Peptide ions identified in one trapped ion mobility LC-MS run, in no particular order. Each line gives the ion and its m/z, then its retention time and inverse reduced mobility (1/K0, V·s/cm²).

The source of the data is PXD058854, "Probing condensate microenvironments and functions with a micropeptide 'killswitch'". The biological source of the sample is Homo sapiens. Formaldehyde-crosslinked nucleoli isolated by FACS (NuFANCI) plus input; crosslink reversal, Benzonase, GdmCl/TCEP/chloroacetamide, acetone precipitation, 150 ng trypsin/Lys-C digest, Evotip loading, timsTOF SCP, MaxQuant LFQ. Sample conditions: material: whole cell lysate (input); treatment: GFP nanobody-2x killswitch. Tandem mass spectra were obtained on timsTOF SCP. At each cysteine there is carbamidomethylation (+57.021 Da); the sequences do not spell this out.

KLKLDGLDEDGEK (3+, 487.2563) RT 21.3 min; 1/K0 = 0.790
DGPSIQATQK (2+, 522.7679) RT 14.2 min; 1/K0 = 0.848
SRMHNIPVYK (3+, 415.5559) RT 16.0 min; 1/K0 = 0.764
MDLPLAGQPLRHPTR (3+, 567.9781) RT 31.3 min; 1/K0 = 0.904
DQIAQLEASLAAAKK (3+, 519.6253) RT 39.9 min; 1/K0 = 0.824
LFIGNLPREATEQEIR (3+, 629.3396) RT 38.6 min; 1/K0 = 0.916
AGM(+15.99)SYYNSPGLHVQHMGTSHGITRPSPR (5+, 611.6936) RT 22.7 min; 1/K0 = 0.895
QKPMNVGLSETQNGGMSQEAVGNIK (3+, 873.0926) RT 30.4 min; 1/K0 = 0.988
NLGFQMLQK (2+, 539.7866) RT 37.1 min; 1/K0 = 0.867
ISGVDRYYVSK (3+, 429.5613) RT 20.3 min; 1/K0 = 0.727
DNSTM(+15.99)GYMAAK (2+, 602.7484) RT 20.4 min; 1/K0 = 0.900
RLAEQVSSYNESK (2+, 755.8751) RT 15.2 min; 1/K0 = 1.020
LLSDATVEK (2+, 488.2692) RT 17.3 min; 1/K0 = 0.823
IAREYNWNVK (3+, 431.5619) RT 21.9 min; 1/K0 = 0.728
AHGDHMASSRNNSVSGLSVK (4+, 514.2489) RT 14.6 min; 1/K0 = 0.849
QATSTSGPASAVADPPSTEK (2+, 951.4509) RT 19.4 min; 1/K0 = 1.139
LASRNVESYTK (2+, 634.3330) RT 14.3 min; 1/K0 = 0.976
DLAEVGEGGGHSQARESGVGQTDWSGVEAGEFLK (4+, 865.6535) RT 41.3 min; 1/K0 = 1.106
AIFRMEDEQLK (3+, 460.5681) RT 29.4 min; 1/K0 = 0.747
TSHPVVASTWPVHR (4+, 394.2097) RT 24.0 min; 1/K0 = 0.741
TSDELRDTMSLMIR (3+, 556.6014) RT 41.7 min; 1/K0 = 0.793
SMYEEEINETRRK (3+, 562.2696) RT 17.5 min; 1/K0 = 0.802
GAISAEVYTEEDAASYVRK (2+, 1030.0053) RT 32.7 min; 1/K0 = 1.282
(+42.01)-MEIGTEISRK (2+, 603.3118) RT 31.9 min; 1/K0 = 0.941
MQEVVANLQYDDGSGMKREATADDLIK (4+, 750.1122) RT 37.0 min; 1/K0 = 0.978
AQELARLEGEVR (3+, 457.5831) RT 26.7 min; 1/K0 = 0.773
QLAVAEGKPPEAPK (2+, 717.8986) RT 20.2 min; 1/K0 = 1.036
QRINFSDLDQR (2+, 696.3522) RT 26.8 min; 1/K0 = 1.015
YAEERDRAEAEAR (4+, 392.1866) RT 11.2 min; 1/K0 = 0.763
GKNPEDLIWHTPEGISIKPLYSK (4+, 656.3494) RT 43.3 min; 1/K0 = 0.928
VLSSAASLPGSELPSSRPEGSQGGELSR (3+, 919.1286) RT 32.4 min; 1/K0 = 1.004
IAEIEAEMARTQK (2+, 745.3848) RT 24.4 min; 1/K0 = 1.067
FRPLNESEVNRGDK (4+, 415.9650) RT 16.9 min; 1/K0 = 0.749
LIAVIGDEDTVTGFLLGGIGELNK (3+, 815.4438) RT 63.2 min; 1/K0 = 1.115
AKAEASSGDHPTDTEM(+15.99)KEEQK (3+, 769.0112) RT 11.2 min; 1/K0 = 0.920
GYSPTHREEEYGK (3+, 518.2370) RT 11.5 min; 1/K0 = 0.806
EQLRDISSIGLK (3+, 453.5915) RT 31.1 min; 1/K0 = 0.782
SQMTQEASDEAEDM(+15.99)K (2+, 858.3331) RT 14.8 min; 1/K0 = 1.047
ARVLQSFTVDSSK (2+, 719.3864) RT 25.8 min; 1/K0 = 1.058
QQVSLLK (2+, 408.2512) RT 22.7 min; 1/K0 = 0.797
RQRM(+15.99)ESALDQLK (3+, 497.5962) RT 21.2 min; 1/K0 = 0.801
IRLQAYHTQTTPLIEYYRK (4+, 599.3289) RT 32.2 min; 1/K0 = 0.926
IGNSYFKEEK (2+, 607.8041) RT 17.4 min; 1/K0 = 0.946
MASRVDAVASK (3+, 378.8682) RT 13.0 min; 1/K0 = 0.754
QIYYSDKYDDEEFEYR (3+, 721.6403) RT 31.0 min; 1/K0 = 0.909
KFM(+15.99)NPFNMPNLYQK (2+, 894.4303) RT 41.5 min; 1/K0 = 1.114
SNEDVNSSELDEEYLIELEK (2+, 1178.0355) RT 44.8 min; 1/K0 = 1.280
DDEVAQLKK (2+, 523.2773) RT 15.2 min; 1/K0 = 0.847
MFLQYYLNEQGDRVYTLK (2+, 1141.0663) RT 46.3 min; 1/K0 = 1.358
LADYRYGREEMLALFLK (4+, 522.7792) RT 48.0 min; 1/K0 = 0.791
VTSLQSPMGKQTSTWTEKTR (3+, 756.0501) RT 32.6 min; 1/K0 = 0.920
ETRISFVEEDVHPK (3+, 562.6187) RT 26.4 min; 1/K0 = 0.850
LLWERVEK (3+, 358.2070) RT 27.4 min; 1/K0 = 0.691
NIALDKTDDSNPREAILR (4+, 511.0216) RT 27.8 min; 1/K0 = 0.829
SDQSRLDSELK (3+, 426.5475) RT 16.6 min; 1/K0 = 0.737
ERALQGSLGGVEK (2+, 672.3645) RT 19.1 min; 1/K0 = 0.959
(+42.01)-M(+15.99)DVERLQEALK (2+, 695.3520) RT 37.0 min; 1/K0 = 1.034